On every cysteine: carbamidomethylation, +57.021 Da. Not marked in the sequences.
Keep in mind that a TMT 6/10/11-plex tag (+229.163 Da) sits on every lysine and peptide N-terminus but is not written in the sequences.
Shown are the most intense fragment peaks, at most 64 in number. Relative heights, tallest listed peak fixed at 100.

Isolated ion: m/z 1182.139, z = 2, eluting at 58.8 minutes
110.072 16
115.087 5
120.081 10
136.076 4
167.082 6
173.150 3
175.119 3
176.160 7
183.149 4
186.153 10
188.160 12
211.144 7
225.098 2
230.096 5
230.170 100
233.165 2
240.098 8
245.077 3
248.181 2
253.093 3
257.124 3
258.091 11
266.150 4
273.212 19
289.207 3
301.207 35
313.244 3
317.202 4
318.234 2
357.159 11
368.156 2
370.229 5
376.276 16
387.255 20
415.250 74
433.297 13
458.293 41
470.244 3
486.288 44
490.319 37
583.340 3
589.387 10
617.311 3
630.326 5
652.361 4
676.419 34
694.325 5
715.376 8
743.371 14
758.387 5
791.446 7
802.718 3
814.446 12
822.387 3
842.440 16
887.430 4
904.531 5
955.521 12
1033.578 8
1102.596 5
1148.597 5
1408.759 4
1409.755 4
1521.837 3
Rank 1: ANAPCVIFIDELDSVGGK
Posterior probability: 0.99
Modified residues: only the fixed ones; Elemental formula: C99[13C]8H173N23[15N]2O32S; Monoisotopic mass: 2362.2608 Da; Matched intensity: 80%; Bonds covered: 17 of 17; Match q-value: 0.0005; From protein: ATP-dependent zinc metalloprotease YME1L1 (Yme1l1, O88967); Observed mass: 2362.263 Da; Residues the ladder does not order: none
Fragment annotation: imm(F) at 120.081; PC-CO internal at 230.096; tag ion at 230.170; DE internal at 245.077; PC internal at 258.091; a1 at 273.212; b1 at 301.207; PCV internal at 357.159; y1 at 376.276; a2 at 387.255; b2 at 415.250; y2 at 433.297; a3 at 458.293; PCVI internal at 470.244; b3 at 486.288; y3 at 490.319; b4 at 583.340; y4 at 589.387; PCVIF internal at 617.311; y5 at 676.419; a5 at 715.376; b5 at 743.371; y6 at 791.446; a6 at 814.446; b6 at 842.440; y7 at 904.531; b7 at 955.521; y8 at 1033.578; b8 at 1102.596; y9 at 1148.597; y11 at 1408.759; y11 13C at 1409.755; y12 at 1521.837

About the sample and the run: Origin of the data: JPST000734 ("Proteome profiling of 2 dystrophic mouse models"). The sample material stems from Mus musculus. Recorded for this sample: strain: C57BL/6 background; material: tibialis anterior muscle; health: mixed: healthy and Duchenne muscular dystrophy models; time: 80 weeks of age; multiplexed genotypes: wild type, mdx, mdx52 (3 mice each); fraction: IEF fraction 24. The protease here was trypsin. Setup: Q Exactive, HCD.